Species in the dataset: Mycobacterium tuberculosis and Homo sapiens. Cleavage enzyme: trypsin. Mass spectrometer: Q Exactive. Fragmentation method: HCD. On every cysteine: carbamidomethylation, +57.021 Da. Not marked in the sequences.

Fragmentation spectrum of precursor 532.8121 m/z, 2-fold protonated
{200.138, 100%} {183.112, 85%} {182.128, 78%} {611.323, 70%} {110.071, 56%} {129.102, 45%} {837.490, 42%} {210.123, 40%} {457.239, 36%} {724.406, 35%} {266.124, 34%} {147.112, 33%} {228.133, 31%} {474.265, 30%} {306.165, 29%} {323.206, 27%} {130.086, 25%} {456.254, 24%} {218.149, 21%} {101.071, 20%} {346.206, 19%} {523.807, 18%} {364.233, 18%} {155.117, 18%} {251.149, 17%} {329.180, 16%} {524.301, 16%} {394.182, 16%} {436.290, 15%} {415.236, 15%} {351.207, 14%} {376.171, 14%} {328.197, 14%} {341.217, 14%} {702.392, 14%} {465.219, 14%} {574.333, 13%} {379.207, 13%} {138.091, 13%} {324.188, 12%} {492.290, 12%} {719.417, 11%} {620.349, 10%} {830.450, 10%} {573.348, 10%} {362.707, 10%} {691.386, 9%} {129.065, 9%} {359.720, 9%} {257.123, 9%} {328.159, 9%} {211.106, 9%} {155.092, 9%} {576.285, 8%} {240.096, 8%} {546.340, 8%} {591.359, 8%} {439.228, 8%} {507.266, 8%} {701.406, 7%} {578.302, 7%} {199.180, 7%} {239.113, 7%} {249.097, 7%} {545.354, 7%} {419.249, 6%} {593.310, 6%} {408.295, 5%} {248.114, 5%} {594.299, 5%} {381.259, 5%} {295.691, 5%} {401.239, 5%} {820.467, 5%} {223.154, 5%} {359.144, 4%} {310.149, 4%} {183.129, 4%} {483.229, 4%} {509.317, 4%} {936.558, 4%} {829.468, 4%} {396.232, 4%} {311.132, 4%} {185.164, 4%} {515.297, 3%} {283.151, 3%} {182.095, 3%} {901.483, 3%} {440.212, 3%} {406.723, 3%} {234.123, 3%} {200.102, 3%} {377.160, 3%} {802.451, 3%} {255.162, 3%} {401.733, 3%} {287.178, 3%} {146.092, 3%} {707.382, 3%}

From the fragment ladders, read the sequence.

Neutral precursor mass: 1063.610 Da, from m/z 532.8121 at charge 2+.

Start at 19.018 (water plus a proton) and follow the y series from the C-terminus:
y1 147.112: +128.094 = K
y2 218.149: +71.037 = A
y3 346.206: +128.057 = Q
y4 474.265: +128.059 = Q
y5 611.323: +137.058 = H
y6 724.406: +113.083 = L/I
y7 837.490: +113.084 = L/I
y8 936.558: +99.068 = V
MH+ - last y ion: 128.06 = Q

b series, read from the N-terminus, starting from a proton (1.007):
b2 228.133: +227.126 = maybe A + R, or L/I + N, or Q + V; order not shown
b3 341.217: +113.084 = L/I
b5 591.359: +250.142 = maybe H + L/I; order not shown
b6 719.417: +128.058 = Q
Delta (MH+ - H2O - last b): 327.19 = an unresolved gap

The matched peptide reads QVLLHQQAK and has a calculated mass of 1063.614 Da. These steps cannot tell L from I.

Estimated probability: 0.99
Marked peaks:
200.138 a2
611.323 y5
110.071 imm. H
129.102 y1-H2O
837.490 y7
210.123 b2-H2O
457.239 y4-NH3
724.406 y6
266.124 HQ internal
147.112 y1
228.133 b2
474.265 y4
306.165 y5²⁺
323.206 b3-H2O
130.086 y1-NH3
456.254 y4-H2O
218.149 y2
101.071 a1
346.206 y3
523.807 precursor-H2O²⁺
364.233 LLH internal
251.149 LH internal
329.180 y3-NH3
524.301 precursor-NH3²⁺
394.182 HQQ internal
436.290 b4-H2O
415.236 b7-H2O²⁺
351.207 b6-H2O²⁺
328.197 y3-H2O
341.217 b3
702.392 b6-NH3
465.219 HQQA internal
574.333 b5-NH3
379.207 LHQ internal
324.188 b3-NH3
492.290 LLHQ internal
719.417 b6
830.450 b7-NH3
573.348 b5-H2O
362.707 y6²⁺
257.123 QQ internal
328.159 QQA internal
211.106 b2-NH3
591.359 b5
507.266 LHQQ internal
701.406 b6-H2O
419.249 y7²⁺
594.299 y5-NH3
820.467 y7-NH3
223.154 LH-CO internal
936.558 y8
829.468 b7-H2O
901.483 b8-NH3
200.102 QA internal
287.178 b5-H2O²⁺
707.382 y6-NH3